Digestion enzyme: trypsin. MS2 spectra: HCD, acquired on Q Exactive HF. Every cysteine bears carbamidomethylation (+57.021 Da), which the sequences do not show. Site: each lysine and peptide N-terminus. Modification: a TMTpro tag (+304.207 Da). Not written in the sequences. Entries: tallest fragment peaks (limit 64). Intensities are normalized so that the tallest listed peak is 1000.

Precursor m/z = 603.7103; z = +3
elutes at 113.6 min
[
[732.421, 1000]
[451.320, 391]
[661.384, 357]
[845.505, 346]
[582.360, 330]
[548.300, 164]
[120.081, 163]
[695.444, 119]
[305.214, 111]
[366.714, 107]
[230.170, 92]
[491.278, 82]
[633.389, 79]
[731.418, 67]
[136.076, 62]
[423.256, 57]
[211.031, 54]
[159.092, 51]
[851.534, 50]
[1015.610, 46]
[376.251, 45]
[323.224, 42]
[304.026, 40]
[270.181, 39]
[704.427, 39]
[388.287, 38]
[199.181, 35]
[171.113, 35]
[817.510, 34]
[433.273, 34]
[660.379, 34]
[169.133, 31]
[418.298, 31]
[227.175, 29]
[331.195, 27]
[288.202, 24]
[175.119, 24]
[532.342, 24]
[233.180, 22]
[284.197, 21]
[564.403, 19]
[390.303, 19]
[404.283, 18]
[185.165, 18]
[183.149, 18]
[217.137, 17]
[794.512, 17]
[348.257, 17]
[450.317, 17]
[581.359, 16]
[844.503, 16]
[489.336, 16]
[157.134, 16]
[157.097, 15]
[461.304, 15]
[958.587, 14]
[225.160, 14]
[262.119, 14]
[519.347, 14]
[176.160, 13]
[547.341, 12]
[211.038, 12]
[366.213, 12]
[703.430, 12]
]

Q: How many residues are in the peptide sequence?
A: 12 residues in total.

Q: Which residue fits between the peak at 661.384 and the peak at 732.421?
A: The separation is 71.037, consistent with alanine (A) at residue mass 71.037.

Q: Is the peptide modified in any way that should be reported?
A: The answer is no.

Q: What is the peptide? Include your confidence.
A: ADGLAIIGVLMK
Assignment confidence: 99%
Lower-ranked matches: nothing close

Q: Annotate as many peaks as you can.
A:
m/z 451.32: y1 +K
m/z 582.36: y2 +M
m/z 695.44: y3 +L
m/z 794.51: y4 +V
m/z 851.53: y5 +G
m/z 376.25: b1 +A
m/z 491.28: b2 +D
m/z 548.30: b3 +G
m/z 661.38: b4 +L
m/z 732.42: b5 +A
m/z 845.51: b6 +I
m/z 958.59: b7 +I
m/z 1015.61: b8 +G
m/z 348.26: a1
m/z 633.39: a4
m/z 704.43: a5
m/z 817.51: a6
m/z 157.10: int GV
m/z 171.11: int GL
m/z 199.18: int II-CO
m/z 227.18: int II
m/z 270.18: int IGV
m/z 284.20: int IIG
m/z 305.21: intact tag

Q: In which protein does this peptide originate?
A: Carbonic anhydrase 1 (Ca1, B0BNN3), residues 139 to 150.